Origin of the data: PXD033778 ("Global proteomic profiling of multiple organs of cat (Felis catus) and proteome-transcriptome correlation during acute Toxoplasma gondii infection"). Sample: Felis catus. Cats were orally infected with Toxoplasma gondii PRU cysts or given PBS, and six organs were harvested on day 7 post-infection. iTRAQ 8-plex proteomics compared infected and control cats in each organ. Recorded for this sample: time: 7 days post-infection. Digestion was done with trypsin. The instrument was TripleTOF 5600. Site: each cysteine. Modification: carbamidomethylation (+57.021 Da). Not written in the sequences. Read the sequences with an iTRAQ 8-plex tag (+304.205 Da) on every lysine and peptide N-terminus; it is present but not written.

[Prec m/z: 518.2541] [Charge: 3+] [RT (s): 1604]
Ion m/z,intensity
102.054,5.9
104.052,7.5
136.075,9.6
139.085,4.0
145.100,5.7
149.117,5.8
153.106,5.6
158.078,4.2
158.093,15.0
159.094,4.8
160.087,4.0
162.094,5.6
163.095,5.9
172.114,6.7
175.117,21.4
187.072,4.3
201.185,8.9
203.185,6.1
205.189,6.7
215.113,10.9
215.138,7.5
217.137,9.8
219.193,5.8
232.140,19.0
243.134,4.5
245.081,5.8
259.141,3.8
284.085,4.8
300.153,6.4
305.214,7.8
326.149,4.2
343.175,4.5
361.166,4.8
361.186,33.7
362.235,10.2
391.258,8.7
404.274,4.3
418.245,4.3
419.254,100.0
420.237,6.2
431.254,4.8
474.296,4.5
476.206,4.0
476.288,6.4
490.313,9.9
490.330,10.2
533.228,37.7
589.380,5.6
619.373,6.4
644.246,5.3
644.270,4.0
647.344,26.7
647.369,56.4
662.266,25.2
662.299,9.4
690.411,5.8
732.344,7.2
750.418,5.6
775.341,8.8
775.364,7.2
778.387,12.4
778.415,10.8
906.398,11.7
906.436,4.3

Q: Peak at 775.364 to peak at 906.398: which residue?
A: With a residue mass of 131.040, methionine (M) matches the gap of 131.034.

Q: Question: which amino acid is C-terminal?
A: Residue: arginine (R).

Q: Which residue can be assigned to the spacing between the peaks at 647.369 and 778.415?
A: The gap is 131.046, which matches methionine (M), residue mass 131.040.

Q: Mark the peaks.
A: y1+ (175.117), y2+ (232.140), y3+ (361.186), y4+ (476.206), y5+ (533.228), y6+ (662.266), y7+ (775.364), y8+ (906.398), b1+ (419.254), b3+ (647.369), b4+ (778.415), y1-NH3+ (158.093), y2-NH3+ (215.113), y3-H2O+ (343.175), y6-H2O+ (644.270), a1+ (391.258), a2+ (490.330), a3+ (619.373), internal EG (187.072), internal LE-CO (215.138), internal LE (243.134), internal LEG (300.153), imm E (102.054), imm M (104.052), intact tag (305.214)

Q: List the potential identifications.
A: NVEMLEGDEGR
Est. probability: 0.99

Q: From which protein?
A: hexokinase (HK1, A0ABI7Y7U3), residues 831 to 841.

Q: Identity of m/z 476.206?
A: Peak at m/z 476.206, assigned y4+: the last 4 residues (DEGR), charge 1+.

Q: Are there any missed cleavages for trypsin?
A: None were missed.

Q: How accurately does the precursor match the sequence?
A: Computed m/z 518.2575, giving -6.5 ppm error.